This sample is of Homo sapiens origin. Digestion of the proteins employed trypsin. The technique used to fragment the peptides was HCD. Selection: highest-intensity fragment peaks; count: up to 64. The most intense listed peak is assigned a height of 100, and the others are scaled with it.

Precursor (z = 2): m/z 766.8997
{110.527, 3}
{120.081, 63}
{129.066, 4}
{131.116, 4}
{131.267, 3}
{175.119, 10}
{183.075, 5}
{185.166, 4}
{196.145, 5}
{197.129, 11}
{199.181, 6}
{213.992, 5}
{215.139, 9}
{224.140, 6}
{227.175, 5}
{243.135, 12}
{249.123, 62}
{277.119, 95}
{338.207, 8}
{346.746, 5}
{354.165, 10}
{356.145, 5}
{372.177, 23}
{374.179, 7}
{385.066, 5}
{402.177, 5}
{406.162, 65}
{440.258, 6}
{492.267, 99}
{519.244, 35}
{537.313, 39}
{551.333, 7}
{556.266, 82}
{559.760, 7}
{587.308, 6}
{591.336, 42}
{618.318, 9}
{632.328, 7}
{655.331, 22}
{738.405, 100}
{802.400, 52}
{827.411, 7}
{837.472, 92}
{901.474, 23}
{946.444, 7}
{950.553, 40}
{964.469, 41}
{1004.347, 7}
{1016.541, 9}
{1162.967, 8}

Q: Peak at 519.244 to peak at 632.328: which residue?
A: The interval measures 113.084 and matches leucine or isoleucine (L/I), residue mass 113.084.

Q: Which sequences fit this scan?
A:
1. FEELLVFVPHM[+15.9949]R | near certain

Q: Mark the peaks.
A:
738.405,y6-64
492.267,y4-64
277.119,b2
837.472,y7-64
556.266,y4
406.162,b3
120.081,Imm-F
249.123,a2
802.400,y6
591.336,y5-64
950.553,y8-64
519.244,b4
372.177,internal EEL
901.474,y7
655.331,y5
243.135,internal EL
197.129,internal VP
354.165,internal EEL-18
175.119,y1
215.139,internal EL-28
632.328,b5
199.181,internal LL-28
227.175,internal LL

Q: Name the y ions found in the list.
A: y1, y4, y5, y6 and y7.

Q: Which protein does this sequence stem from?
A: Beta-1,4-galactosyltransferase 7 (B4GALT7, Q9UBV7), residues 105 to 116.

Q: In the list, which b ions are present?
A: b2, b3, b4 and b5.